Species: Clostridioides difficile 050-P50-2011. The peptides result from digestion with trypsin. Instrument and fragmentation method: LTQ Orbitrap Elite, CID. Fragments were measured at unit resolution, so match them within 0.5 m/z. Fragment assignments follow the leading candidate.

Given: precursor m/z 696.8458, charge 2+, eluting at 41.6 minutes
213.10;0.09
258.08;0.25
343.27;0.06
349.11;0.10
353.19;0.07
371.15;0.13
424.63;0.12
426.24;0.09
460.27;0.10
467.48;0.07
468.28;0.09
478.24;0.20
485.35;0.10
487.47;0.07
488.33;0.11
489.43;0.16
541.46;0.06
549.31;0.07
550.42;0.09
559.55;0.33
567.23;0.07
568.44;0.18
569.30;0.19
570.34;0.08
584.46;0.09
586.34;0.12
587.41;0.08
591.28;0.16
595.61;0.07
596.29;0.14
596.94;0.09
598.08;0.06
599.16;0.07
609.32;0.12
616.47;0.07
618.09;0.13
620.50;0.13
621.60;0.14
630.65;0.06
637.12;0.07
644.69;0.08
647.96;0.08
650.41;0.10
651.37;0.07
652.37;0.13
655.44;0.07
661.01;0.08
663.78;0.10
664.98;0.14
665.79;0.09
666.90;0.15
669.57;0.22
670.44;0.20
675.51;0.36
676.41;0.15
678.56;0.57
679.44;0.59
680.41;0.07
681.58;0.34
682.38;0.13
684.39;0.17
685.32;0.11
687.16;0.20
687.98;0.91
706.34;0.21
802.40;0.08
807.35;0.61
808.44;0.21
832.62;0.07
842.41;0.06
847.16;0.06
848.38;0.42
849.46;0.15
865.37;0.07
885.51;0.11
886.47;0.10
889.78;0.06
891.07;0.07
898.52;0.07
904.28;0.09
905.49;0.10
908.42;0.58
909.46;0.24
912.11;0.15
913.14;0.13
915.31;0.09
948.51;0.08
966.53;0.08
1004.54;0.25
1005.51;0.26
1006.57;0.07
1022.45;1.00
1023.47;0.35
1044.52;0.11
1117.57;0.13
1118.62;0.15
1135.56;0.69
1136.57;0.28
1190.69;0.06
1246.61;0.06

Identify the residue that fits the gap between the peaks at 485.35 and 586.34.
For a gap of 100.99, the match is threonine (T), with residue mass 101.05.

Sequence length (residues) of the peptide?
A total of 13 residues.

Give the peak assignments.
y3+ = 349.11 | y4+ = 478.24 | y5+ = 591.28 | y6+ = 706.34 | y7+ = 807.35 | y8+ = 908.42 | y9+ = 1022.45 | y10+ = 1135.56 | b3+ = 258.08 | b4+ = 371.15 | b5+ = 485.35 | b6+ = 586.34 | b8+ = 802.40 | b10+ = 1044.52 | b12+ = 1246.61 | y10-H2O+ = 1117.57 | b4-H2O+ = 353.19 | b5-NH3+ = 468.28 | b6-NH3+ = 569.30 | b9-NH3+ = 898.52 | a4+ = 343.27 | y10++ or b6-H2O+ = 568.44 | precursor-H2O++ = 687.98 | b6-NH3+ isotope = 570.34 | y7+ isotope = 808.44 | y8+ isotope = 909.46 | y9+ isotope = 1023.47 | y10+ isotope = 1136.57

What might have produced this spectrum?
TGVLNTTDIESDK (confidence 99%)